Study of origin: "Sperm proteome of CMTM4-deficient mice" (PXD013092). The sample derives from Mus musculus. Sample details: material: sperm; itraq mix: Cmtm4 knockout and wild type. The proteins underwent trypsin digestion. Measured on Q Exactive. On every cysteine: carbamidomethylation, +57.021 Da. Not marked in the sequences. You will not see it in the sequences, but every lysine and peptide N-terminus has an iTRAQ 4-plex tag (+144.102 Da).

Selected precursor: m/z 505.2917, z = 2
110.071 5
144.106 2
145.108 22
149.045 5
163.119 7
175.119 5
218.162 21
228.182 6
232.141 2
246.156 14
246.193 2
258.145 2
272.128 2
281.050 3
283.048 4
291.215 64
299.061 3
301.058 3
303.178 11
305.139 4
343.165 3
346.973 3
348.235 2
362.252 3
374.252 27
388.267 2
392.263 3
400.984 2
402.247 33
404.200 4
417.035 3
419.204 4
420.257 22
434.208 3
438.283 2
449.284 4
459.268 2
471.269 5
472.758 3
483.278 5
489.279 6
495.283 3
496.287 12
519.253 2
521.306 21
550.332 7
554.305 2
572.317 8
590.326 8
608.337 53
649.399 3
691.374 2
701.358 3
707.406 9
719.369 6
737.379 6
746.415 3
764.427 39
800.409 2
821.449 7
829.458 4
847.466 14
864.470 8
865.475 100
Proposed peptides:
- TGVSTEK, high, 99%
Modified residues: only the fixed ones; Elemental formula: C37[13C]6H76N10[15N]2O15; Monoisotopic mass: 1008.5695 Da; Share of listed intensity explained: 60%; Bonds covered: 6 of 6; Source protein: Fibrous sheath-interacting protein 2 (Fsip2, A2ARZ3); Location: 3480-3486; Residues the ladder does not order: none
Marked peaks: 291.215 = y1, 420.257 = y2, 521.306 = y3, 608.337 = y4, 707.406 = y5, 764.427 = y6, 246.156 = b1, 303.178 = b2, 402.247 = b3, 489.279 = b4, 590.326 = b5, 719.369 = b6, 746.415 = y6-H2O, 471.269 = b4-H2O, 572.317 = b5-H2O, 701.358 = b6-H2O, 218.162 = a1, 374.252 = a3, 691.374 = a6, 496.287 = precursor-H2O 2+, 145.108 = tag ion